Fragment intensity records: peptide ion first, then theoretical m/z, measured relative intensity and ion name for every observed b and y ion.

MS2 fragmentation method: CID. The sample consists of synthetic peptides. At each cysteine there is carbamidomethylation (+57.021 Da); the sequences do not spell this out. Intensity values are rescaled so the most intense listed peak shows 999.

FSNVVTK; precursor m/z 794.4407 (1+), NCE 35
235.108	30	b2
248.160	110	y2
347.229	500	y3
349.151	340	b3
446.297	140	y4
448.219	999	b4
547.287	749	b5
560.340	180	y5
647.372	100	y6
648.335	320	b6

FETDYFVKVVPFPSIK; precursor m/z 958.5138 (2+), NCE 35
277.118	20	b2
347.229	20	y3
378.166	20	b3
444.282	350	y4
493.193	70	b4
507.821	10	y9++
515.748	10	b8++
557.355	20	y10++
591.350	50	y5
630.889	10	y11++
656.256	80	b5
663.342	10	b11++
688.403	999	y6
712.421	350	y12++
736.877	60	b12++
769.935	80	y13++
785.403	80	b13++
787.471	609	y7
803.325	120	b6
820.458	549	y14++
828.919	20	b14++
884.980	180	y15++
885.461	110	b15++
886.540	480	y8
902.393	240	b7
1014.635	669	y9
1030.488	50	b8
1113.703	370	y10
1129.556	450	b9
1228.625	699	b10
1260.771	330	y11
1325.678	20	b11
1423.835	100	y12
1472.746	210	b12
1538.862	20	y13
1639.909	50	y14
1656.831	30	b14
1769.915	40	b15

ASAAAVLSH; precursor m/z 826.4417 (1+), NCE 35
243.109	173	y2
301.151	92	b4
356.193	897	y3
372.188	245	b5
455.261	367	y4
471.256	754	b6
526.298	306	y5
584.340	999	b7
597.336	285	y6
668.373	265	y7
671.372	652	b8
755.405	61	y8

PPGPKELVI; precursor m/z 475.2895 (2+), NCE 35
231.170	116	y2
344.254	70	y3
360.208	116	b7++
409.742	999	b8++
426.763	302	y8++
606.325	139	b6
719.409	256	b7
755.466	70	y7
818.477	418	b8
852.519	116	y8

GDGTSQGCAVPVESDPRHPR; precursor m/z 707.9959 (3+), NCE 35
272.172	20	y2
331.125	30	b4
331.696	250	y5++
389.209	10	y6++
409.231	30	y3
418.157	20	b5
432.725	20	y7++
497.247	30	y8++
546.215	40	b6
546.781	30	y9++
565.332	10	y4
595.307	729	y10++
603.237	20	b7
644.841	360	y11++
662.385	190	y5
680.360	450	y12++
760.375	180	y13++
763.268	10	b8
788.886	999	y14++
834.305	30	b9
852.915	310	y15++
864.443	10	y7
896.431	400	y16++
925.908	10	b18++
933.373	70	b10
946.955	30	y17++
974.434	20	b19++
975.466	30	y18++
993.486	30	y8
1460.596	40	b15

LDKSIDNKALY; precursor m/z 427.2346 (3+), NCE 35
182.081	280	y1
229.118	70	b2
279.168	20	b5++
295.165	40	y2
304.674	10	y5++
336.682	240	b6++
357.213	60	b3
362.187	30	y6++
366.202	10	y3
393.703	30	b7++
418.729	130	y7++
444.245	30	b4
457.751	30	b8++
493.269	120	b9++
494.297	70	y4
526.293	430	y9++
549.811	779	b10++
557.329	30	b5
583.806	999	y10++
608.340	90	y5
672.356	30	b6
723.367	50	y6

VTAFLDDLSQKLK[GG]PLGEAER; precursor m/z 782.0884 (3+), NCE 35
272.160	20	b3
375.199	30	y3
386.203	100	y7++
419.229	30	b4
504.241	40	y4
507.272	130	y8++
532.313	50	b5
561.263	110	y5
563.814	30	y9++
609.822	40	b11++
627.862	110	y10++
647.340	50	b6
666.364	20	b12++
674.347	50	y6
691.891	130	y11++
735.407	260	y12++
762.367	70	b7
771.400	999	y7
787.433	30	b13++
791.949	80	y13++
849.463	90	y14++
875.451	70	b8
892.501	20	b15++
906.976	390	y15++
921.012	20	b16++
962.483	20	b9
963.518	260	y16++
985.533	20	b17++
1013.537	130	y8
1021.052	10	b18++
1037.052	120	y17++
1072.571	220	y18++
1085.573	30	b19++
1090.542	50	b10
1123.095	60	y19++
1126.621	20	y9
1218.636	40	b11
1331.721	70	b12
1573.858	20	b13

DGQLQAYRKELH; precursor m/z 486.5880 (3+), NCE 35
156.077	60	y1
173.056	60	b2
269.161	60	y2
301.114	150	b3
341.703	60	y5++
398.203	10	y3
414.198	70	b4
423.235	480	y6++
458.754	380	y7++
466.733	20	b8++
522.783	440	y8++
526.298	20	y4
542.257	10	b5
579.325	999	y9++
595.302	110	b10++
613.294	20	b6
643.354	350	y10++
651.844	60	b11++
671.865	50	y11++

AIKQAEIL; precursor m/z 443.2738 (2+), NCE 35
132.102	150	y1
185.128	170	b2
245.186	340	y2
313.223	40	b3
321.184	70	b6++
374.229	110	y3
377.727	599	b7++
407.755	30	y7++
512.319	160	b5
573.324	90	y5
641.362	719	b6
701.419	729	y6
754.446	999	b7

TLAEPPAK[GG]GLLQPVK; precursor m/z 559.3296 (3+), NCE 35
215.139	60	b2
286.176	20	b3
343.234	10	y3
415.219	40	b4
471.293	10	y4
498.814	10	y8++
546.806	10	b10++
584.377	20	y5
631.385	400	y11++
680.361	10	b7
695.906	30	y12++
731.425	999	y13++
754.482	20	y7
765.438	20	b14++

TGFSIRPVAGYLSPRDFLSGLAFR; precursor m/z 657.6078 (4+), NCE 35
282.169	11	y5++
306.145	45	b3
322.187	34	y2
325.685	79	y6++
331.685	22	b6++
380.211	22	b7++
393.177	157	b4
394.552	45	y10+++
426.903	11	y11+++
429.745	22	b8++
455.761	22	y8++
465.264	45	b9++
493.609	22	y13+++
493.775	67	b10++
506.261	56	b5
513.274	22	y9++
534.963	22	b15+++
547.963	34	y14+++
563.330	101	y5
566.970	45	y15+++
573.306	45	b16+++
575.306	191	b11++
590.649	90	y16+++
591.325	45	y10++
622.328	79	b17+++
623.672	112	y17+++
631.848	146	b12++
639.851	595	y11++
650.362	191	y6
675.364	101	b13++
683.367	427	y12++
689.034	67	b19+++
708.057	213	y19+++
723.891	45	b14++
739.909	303	y13++
745.751	292	y20+++
759.415	22	b7
763.446	34	y7
769.415	112	b22+++
774.762	427	y21+++
801.941	45	b15++
818.437	34	b23+++
821.441	101	y14++
823.785	999	y22+++
842.792	270	y23+++
849.952	168	y15++
858.483	45	b8
859.455	34	b16++
885.470	123	y16++
910.515	34	y8
929.520	56	b9
932.989	213	b17++
935.005	45	y17++
983.531	56	y18++
986.542	56	b10
989.531	180	b18++
1033.047	34	b19++
1061.558	112	b20++
1149.605	34	b11

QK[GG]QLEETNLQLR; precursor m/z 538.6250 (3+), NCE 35
175.119	130	y1
265.176	30	y4++
288.203	420	y2
306.677	20	b4++
322.198	80	y5++
371.204	210	b2
372.722	230	y6++
416.262	919	y3
435.719	190	b6++
437.243	170	y7++
486.243	400	b7++
499.262	70	b3
501.764	90	y8++
529.346	999	y4
543.265	30	b8++
558.306	60	y9++
599.807	739	b9++
612.346	80	b4
622.336	90	y10++
643.389	589	y5
663.836	320	b10++
720.378	230	b11++
741.389	160	b5
743.405	30	y11++
744.436	340	y6
870.432	120	b6
873.479	200	y7
971.479	20	b7

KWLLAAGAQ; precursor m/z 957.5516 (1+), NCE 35
346.172	10	y4
417.209	20	y5
428.266	20	b3
530.293	40	y6
541.350	100	b4
612.387	210	b5
643.377	40	y7
683.424	380	b6
740.445	160	b7
811.482	999	b8
829.457	100	y8

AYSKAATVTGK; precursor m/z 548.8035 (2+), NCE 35
204.134	70	y2
235.108	120	b2
261.140	20	b5++
305.182	140	y3
322.140	80	b3
324.190	10	y7++
388.237	100	y8++
404.250	70	y4
431.753	519	y9++
450.235	50	b4
475.751	40	b10++
505.298	190	y5
513.285	300	y10++
521.272	210	b5
576.335	330	y6
592.309	50	b6
647.372	999	y7
693.357	40	b7
775.467	210	y8
792.425	80	b8
862.499	450	y9
893.473	70	b9
950.494	40	b10